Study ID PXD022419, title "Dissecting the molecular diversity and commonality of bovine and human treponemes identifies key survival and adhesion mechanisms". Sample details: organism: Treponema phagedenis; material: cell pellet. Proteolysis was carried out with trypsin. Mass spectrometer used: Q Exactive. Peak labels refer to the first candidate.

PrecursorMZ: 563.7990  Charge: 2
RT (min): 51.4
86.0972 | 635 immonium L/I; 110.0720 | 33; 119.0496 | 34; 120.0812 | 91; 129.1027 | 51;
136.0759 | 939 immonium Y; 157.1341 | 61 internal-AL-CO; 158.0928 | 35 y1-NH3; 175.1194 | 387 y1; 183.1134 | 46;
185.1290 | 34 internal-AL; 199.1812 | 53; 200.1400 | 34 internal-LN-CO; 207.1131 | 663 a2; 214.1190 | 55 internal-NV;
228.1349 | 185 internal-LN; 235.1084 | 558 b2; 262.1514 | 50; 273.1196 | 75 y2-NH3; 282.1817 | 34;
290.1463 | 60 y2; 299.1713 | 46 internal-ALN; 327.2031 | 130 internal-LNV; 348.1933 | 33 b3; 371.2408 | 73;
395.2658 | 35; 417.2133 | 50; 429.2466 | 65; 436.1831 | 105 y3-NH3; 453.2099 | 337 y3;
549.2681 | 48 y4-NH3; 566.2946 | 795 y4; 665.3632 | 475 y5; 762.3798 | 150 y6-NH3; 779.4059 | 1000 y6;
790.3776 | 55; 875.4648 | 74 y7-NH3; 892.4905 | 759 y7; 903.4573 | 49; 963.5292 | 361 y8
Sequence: YALNVLYDR
Match probability: 99%
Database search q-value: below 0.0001; Protein: 6-phospho-beta-glucosidase (bglA, A0A0B7GVP2); Position in protein: 358-366; Order not shown by the fragments: none